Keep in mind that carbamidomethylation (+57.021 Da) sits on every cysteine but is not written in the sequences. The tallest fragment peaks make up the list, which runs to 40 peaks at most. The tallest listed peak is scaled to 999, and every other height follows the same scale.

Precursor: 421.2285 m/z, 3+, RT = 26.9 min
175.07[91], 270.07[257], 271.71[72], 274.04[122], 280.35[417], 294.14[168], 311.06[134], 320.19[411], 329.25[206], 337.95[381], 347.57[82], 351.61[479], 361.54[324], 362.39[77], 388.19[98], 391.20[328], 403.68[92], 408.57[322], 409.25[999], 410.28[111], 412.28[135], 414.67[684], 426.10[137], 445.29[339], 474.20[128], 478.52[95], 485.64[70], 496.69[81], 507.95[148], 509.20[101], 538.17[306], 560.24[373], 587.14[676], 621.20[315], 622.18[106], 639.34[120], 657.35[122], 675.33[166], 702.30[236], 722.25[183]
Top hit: LRFGLDDGNVR (secure, 99%)
PTMs: none | Explained intensity: 48% | Backbone bonds with an ion: 8 of 10 | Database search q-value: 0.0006 | Neutral mass: 1260.664 Da
Annotated peaks: 175.07 is y(1) +R, 274.04 is y(2) +V, 388.19 is y(3) +N, 445.29 is y(4) +G, 560.24 is y(5) +D, 280.35 is y(5)^2+, 675.33 is y(6) +D, 337.95 is y(6)^2+, 496.69 is y(9)^2+ +FGL, 270.07 is b(2) +LR, 474.20 is b(4) +FG, 294.14 is b(5)^2+ +L, 702.30 is b(6) +D, 351.61 is b(6)^2+, 409.25 is b(7)^2+ +D, 271.71 is y(5)-H2O^2+, 329.25 is y(6)-H2O^2+, 485.64 is b(9)-H2O^2+

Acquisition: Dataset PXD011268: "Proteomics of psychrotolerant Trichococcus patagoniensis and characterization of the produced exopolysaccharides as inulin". organism=Trichococcus patagoniensis. Sample details: strain: DSM 18806T; material: cells; treatment: growth at 0 °C; extract: French press lysate, in-gel tryptic digest; fraction: gel slice c. Peptides were produced with trypsin as the protease. MS2 spectra: CID, acquired on LTQ Orbitrap. The fragment scans are low resolution (about ±0.5 m/z).